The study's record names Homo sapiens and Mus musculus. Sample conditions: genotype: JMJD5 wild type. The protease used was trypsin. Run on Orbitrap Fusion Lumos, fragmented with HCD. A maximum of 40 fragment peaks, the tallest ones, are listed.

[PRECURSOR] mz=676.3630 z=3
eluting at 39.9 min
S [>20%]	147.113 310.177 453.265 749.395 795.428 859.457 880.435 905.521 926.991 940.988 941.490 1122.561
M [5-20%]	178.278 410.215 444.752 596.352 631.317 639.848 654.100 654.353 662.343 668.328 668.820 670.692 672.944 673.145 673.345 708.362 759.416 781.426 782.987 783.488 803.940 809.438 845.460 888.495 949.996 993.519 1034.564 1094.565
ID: VN[Ammonia-loss]GRPLEMIEPRTLQYK
Confidence: more likely than not, 70%
Interpreted peaks:
| m/z | ion |
|---|---|
| 147.113 | y1 |
| 310.177 | y2 |
| 905.521 | y7 |
| 453.265 | y7(2+) |
| 1034.564 | y8 |
| 639.848 | y10(2+) |
| 809.438 | y13(2+) |
| 410.215 | b4 |
| 749.395 | b7 |
| 880.435 | b8 |
| 993.519 | b9 |
| 1122.561 | b10 |
| 795.428 | b14(2+) |
| 859.457 | b15(2+) |
| 940.988 | b16(2+) |
| 888.495 | y7-NH3 |
| 444.752 | y7-NH3(2+) |
| 1094.565 | a10 |
| 670.692 | p-NH3(3+) |
| 596.352 | internal PRTLQ |
| 759.416 | internal PRTLQY |
| 941.490 | b16(2+) 13C |